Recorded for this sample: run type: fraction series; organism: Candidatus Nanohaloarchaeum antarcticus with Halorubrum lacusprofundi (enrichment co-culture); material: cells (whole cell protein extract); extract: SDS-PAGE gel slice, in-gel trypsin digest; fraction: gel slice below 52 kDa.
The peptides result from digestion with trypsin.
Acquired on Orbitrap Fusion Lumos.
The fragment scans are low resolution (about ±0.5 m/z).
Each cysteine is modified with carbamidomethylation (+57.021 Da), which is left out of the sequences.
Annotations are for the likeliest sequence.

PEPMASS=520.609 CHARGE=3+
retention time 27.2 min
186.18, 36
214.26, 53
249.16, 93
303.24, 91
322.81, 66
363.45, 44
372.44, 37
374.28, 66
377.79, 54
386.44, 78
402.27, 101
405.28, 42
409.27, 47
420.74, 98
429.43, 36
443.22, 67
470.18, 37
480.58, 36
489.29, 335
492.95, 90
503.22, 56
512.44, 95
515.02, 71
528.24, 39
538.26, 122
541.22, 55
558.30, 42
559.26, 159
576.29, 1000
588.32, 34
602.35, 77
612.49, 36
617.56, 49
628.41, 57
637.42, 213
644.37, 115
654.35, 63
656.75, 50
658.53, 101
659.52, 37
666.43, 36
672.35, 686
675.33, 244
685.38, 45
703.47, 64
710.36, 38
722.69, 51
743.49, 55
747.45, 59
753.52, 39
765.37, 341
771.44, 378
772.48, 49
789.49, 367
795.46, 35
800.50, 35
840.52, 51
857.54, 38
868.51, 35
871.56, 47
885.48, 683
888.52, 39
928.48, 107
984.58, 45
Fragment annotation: {"y3 +AGR": 303.24, "y4 +V": 402.27, "y5 +S": 489.29, "y6 +S": 576.29, "y7 +V": 675.33, "y8 +N": 789.49, "y9 +V": 888.52, "b5": 559.26, "b6 +I": 672.35, "b7 +V": 771.44, "b8 +N": 885.48, "b8++": 443.22, "b9++ +V": 492.95, "y6-H2O": 558.30, "b5-H2O": 541.22, "b6-H2O": 654.35, "a6": 644.37, "b7 13C": 772.48}
Top hit: ERDGTIVNVSSVAGR
Est. probability: 99%
Competing matches: none found
Modifications: none; Calculated mass: 1558.8063 Da; Intensity explained: 60%; Bond coverage: 8 of 14; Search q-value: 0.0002; Precursor neutral mass: 1558.805 Da